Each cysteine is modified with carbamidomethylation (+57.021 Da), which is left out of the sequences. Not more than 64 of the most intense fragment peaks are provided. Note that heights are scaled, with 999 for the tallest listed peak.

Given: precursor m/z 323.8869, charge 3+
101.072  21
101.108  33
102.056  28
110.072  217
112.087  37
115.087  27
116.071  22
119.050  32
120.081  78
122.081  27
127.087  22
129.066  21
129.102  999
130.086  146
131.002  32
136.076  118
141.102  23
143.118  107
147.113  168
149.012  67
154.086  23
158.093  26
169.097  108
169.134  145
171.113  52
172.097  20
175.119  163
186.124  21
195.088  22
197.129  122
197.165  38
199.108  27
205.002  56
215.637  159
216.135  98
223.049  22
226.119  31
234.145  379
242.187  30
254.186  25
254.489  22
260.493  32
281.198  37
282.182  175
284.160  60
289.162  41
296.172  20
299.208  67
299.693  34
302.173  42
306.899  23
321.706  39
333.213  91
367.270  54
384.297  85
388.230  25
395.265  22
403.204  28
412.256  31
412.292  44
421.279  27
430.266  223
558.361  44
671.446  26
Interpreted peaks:
- a1, 101.108
- y1-H2O, 129.102
- y1-NH3, 130.086
- b3-H2O^2, 141.102
- y1, 147.113
- b2-NH3, 169.097
- b2, 186.124
- y4^2, 215.637
- y2-H2O, 216.135
- y2, 234.145
- b3-H2O, 281.198
- b3-NH3, 282.182
- internal-PVS, 284.160
- b3, 299.208
- y3, 333.213
- a4, 384.297
- b4-NH3, 395.265
- y4-H2O, 412.256
- b4, 412.292
- y8^2, 421.279
- y4, 430.266
- y5, 558.361
- y6, 671.446
Call: KGLIKPVSK [0.99]
Monoisotopic mass: 968.6383 Da; Mass error: +0.6 ppm; Measured neutral mass: 968.639 Da; Order not shown by the fragments: none

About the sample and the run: Species sampled: Macrostomum lignano. Sample details: strain: DV1. The digesting enzyme was trypsin. Fragmentation was carried out by HCD, with Q Exactive as the instrument.